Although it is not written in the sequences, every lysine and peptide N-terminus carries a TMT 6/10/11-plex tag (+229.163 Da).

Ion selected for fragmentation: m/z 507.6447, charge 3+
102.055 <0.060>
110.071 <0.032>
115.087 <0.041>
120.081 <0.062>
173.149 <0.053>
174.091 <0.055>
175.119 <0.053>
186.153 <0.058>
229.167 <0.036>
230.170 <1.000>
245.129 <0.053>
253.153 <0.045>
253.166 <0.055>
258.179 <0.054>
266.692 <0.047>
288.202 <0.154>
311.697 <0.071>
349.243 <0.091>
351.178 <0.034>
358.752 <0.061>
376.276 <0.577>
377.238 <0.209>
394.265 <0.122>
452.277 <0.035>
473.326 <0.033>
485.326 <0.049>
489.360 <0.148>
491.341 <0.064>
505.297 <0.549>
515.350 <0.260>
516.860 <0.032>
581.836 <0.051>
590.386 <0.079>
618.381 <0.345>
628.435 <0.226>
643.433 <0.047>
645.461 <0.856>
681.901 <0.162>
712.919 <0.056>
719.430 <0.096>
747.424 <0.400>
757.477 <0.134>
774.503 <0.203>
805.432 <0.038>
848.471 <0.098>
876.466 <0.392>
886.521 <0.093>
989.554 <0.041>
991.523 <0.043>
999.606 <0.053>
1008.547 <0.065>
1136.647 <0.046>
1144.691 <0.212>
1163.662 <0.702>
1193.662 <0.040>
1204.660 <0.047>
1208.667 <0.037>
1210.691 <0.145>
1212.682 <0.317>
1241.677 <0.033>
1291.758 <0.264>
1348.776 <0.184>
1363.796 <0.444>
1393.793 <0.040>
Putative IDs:
1) FQLEELRK (confidence 99%)
Elemental formula: C64[13C]8H119N15[15N]2O18 | Calculated monoisotopic mass: 1519.9128 Da | Precursor mass error: -0.4 ppm | Source protein: Ataxin 2 like (ATXN2L, A0A8C0R9B6) | Protein positions: 543-550 | Protein's organism: Canis lupus | Residues the ladder does not order: none
Peak identities: 376.276 is y1, 266.692 is y2^2, 645.461 is y3, 774.503 is y4, 452.277 is y5^2, 1144.691 is y7, 377.238 is b1, 505.297 is b2, 618.381 is b3, 747.424 is b4, 876.466 is b5, 989.554 is b6, 515.350 is y2-17, 258.179 is y2-17^2, 628.435 is y3-17, 757.477 is y4-17, 886.521 is y5-17, 999.606 is y6-17, 349.243 is a1, 590.386 is a3, 719.430 is a4, 848.471 is a5, 102.055 is immonium E, 120.081 is immonium F, 230.170 is tag ion

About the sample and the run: Organism: Canis lupus familiaris. Cleaved with trypsin. Acquisition instrument: Orbitrap Fusion Lumos.